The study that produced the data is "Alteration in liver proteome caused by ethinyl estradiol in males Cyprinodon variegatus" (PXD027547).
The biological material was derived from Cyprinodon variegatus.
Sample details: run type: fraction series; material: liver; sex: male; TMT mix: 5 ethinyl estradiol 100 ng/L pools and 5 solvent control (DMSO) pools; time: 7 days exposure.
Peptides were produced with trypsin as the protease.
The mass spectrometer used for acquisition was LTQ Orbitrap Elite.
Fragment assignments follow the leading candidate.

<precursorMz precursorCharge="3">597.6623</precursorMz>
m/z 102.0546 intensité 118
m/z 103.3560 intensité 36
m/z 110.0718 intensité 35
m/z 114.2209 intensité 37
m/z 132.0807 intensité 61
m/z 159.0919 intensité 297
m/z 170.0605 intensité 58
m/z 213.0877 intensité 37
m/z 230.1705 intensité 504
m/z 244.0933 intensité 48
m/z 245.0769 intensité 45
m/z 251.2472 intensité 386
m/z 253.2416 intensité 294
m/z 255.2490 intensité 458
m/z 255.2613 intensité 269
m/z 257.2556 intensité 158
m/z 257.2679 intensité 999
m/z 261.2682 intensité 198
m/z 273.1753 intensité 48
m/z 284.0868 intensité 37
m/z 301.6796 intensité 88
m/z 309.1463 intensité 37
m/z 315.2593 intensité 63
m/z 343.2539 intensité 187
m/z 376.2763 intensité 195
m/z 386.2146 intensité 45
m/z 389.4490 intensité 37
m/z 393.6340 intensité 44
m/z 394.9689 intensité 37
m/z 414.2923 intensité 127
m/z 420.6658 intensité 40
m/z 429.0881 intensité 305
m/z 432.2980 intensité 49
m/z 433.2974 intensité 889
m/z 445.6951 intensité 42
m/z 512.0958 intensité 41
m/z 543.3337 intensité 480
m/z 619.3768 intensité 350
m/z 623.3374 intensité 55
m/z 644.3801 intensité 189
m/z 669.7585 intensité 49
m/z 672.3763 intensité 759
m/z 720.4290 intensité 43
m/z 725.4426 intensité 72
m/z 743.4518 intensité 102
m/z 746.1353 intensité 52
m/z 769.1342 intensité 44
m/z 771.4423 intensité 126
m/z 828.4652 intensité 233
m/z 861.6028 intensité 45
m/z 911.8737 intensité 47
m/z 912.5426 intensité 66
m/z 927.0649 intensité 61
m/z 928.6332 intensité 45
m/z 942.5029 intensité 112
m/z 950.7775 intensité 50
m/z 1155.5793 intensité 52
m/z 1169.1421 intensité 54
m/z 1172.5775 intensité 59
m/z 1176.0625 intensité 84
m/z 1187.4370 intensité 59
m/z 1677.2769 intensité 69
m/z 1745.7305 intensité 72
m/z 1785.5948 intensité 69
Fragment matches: 433.2974 = y2, 672.3763 = b4, 230.1705 = whole tag, 543.3337 = b3, 619.3768 = y3, 159.0919 = imm(W), 828.4652 = b6, 376.2763 = y1, 644.3801 = a4, 343.2539 = b1, 414.2923 = b2, 771.4423 = b5, 102.0546 = imm(E), 942.5029 = b7, 743.4518 = a5, 301.6796 = y3-NH3^2, 315.2593 = a1, 1155.5793 = b9-NH3, 244.0933 = internal-NE, 720.4290 = y4
Shortlist:
  [TMT6plex]-LAEEVGNETWGK[TMT6plex], 99%
Chemical formula: C74[13C]8H129N17[15N]2O25
Theoretical neutral mass: 1789.9616 Da
Cleavages seen: 11 of 11
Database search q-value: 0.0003
Observed mass: 1789.965 Da
Residues whose order the peaks leave open: none